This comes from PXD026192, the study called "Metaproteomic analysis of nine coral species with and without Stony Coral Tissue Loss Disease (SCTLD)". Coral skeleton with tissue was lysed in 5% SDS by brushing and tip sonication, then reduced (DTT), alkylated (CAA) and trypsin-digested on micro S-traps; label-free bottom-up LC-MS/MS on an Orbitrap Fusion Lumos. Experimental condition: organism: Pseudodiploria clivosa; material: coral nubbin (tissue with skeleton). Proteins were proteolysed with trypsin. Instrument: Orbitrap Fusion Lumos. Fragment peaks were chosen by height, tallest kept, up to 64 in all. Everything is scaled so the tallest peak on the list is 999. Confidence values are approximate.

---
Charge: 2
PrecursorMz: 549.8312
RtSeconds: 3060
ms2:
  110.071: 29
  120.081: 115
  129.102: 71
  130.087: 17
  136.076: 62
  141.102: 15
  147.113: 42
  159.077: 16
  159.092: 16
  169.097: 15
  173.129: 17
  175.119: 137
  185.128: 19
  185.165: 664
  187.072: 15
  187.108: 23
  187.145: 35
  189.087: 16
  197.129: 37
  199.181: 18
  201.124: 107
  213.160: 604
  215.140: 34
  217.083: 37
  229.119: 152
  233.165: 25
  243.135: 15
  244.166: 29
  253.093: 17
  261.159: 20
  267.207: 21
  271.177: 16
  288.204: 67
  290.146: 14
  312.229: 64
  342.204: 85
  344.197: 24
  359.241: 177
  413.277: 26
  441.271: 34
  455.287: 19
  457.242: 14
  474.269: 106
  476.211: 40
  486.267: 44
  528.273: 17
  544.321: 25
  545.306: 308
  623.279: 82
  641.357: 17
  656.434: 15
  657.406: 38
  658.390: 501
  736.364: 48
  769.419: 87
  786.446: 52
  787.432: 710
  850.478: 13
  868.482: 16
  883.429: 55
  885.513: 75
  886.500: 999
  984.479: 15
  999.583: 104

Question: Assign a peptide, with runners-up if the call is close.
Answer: VLVELAN(deam)ALR
Confidence: confident

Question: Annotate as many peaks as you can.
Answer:
y8+: 886.500
y7+: 787.432
a2+: 185.165
b2+: 213.160
y6+: 658.390
y5+: 545.306
y3+: 359.241
int. VE: 229.119
y1+: 175.119
int. VE-CO: 201.124
y4+: 474.269
y9+: 999.583
y7-H2O+: 769.419
int. LVE: 342.204
y2+: 288.204
b3+: 312.229
b4+: 441.271
int. EL-CO: 215.140
a4+: 413.277
int. LVEL: 455.287
int. LA: 185.128
y5-NH3+: 528.273
y6-NH3+: 641.357
y2-NH3+: 271.177
int. AN(deam)-CO: 159.077
int. AN(deam): 187.072
int. EL: 243.135
y4-NH3+: 457.242

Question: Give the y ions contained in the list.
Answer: y1, y2, y3, y4, y5, y6, y7, y8 and y9.

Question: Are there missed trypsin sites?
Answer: Zero.

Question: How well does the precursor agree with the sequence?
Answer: Taking 549.8295 as the calculated m/z, the error equals +3.1 ppm.

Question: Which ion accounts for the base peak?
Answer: You are looking at y8+ at m/z 886.500, which corresponds to the last 8 residues (VELANALR), charge 1+.